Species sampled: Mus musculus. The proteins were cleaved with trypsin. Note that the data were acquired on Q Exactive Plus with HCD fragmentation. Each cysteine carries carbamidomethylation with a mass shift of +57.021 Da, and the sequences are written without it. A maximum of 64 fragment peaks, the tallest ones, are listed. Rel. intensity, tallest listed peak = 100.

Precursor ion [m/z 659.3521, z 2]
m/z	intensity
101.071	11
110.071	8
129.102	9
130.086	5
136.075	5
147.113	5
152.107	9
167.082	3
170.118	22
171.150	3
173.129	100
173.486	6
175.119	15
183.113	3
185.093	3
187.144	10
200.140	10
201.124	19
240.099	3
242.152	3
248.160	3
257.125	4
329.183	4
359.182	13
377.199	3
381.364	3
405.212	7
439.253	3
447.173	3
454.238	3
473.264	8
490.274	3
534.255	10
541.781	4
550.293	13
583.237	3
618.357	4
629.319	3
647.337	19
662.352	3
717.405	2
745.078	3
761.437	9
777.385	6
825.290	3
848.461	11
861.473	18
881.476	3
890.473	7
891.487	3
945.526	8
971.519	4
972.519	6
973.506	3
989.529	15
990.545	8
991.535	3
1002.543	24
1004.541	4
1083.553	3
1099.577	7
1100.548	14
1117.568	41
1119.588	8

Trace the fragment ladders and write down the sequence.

The neutral mass is 1316.690 Da for the 2+ precursor at m/z 659.3521.

y ladder as read from the C-terminus, with water plus a proton (19.018) as the base:
y1 175.119: +156.101 = R
y3 405.212: +230.093 = maybe E + T, or M + V; order not shown
y4 534.255: +129.043 = E
y5 647.337: +113.082 = L/I
y? 861.473: +214.136 = maybe L/I + T; order not shown
y? 989.529: +128.056 = Q
MH+ - last y ion: 328.17 = residues left unassigned

Starting from a proton (1.007), the b series reads from the N-terminus:
b2 201.124: +200.117 = maybe L/I + S, or T + V; order not shown
b3 329.183: +128.059 = Q

Putting the steps together: [200.117]QQ[214.136]LE[230.093]R. This is not a full sequence. Any L could be I.

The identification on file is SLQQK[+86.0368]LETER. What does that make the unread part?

Gap 200.117 -> SL (200.116)
Gap 214.136 -> K[+86.0368] (214.132)
Gap 230.093 -> TE (230.090)
The whole peptide comes to 1316.694 Da, against 1316.690 measured.

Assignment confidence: 0.90
Fragment ions: {"175.119": "y1", "405.212": "y3", "534.255": "y4", "647.337": "y5", "861.473": "y6", "989.529": "y7", "201.124": "b2", "329.183": "b3", "971.519": "y7-H2O", "1099.577": "y8-H2O", "550.293": "y8-H2O²⁺", "183.113": "b2-H2O", "173.129": "a2", "242.152": "int. LQ", "257.125": "int. QQ", "101.071": "Q immonium"}